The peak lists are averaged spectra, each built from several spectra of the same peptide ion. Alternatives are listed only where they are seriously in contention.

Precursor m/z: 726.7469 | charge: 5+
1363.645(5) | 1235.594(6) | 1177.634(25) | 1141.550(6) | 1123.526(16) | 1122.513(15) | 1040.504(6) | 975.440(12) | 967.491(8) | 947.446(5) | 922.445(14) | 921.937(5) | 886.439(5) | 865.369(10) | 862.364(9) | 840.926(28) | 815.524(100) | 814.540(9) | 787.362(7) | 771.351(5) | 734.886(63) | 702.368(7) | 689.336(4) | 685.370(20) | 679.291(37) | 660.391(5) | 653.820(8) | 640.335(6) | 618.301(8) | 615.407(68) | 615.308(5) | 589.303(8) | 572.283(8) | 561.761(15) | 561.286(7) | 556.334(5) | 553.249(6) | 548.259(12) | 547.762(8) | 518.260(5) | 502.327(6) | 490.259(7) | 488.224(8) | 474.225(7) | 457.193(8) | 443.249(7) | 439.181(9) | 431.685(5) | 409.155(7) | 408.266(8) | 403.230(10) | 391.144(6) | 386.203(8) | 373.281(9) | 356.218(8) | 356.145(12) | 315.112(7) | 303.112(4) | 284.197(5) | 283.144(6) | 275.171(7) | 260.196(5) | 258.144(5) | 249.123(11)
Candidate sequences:
1. N[Deamidated]NRYPGC[Carbamidomethyl]LFIAAC[Carbamidomethyl]TFYPDPGHPIHQLADQQK - 70%
2. NN[Deamidated]RYPGC[Carbamidomethyl]LFIAAC[Carbamidomethyl]TFYPDPGHPIHQLADQQK - 15%
3. other - 15%
From protein: HTH-type transcriptional regulator YjdC (yjdC, P0ACU7)
Position in protein: 92-122
Peak labels under the best match:
ion	m/z
y2+	275.17
y3+	403.23
y4+	518.26
y5+	589.30
y6+	702.37
y8+	967.49
y10+	1177.63
y13++	734.89
y13+++	490.26
y15++	840.93
y16++	922.45
y16+++	615.31
b16++	975.44
y2-NH3+	258.14
y3-NH3+	386.20
b9-H2O++	553.25
internal AAC[Carbamidomethyl]	303.11
internal PGC[Carbamidomethyl]	315.11
internal C[Carbamidomethyl]TF-H2O	391.14
internal C[Carbamidomethyl]TF	409.16
internal PIHQLA	660.39

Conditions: This one is from Escherichia coli. Method used for fragmentation: HCD.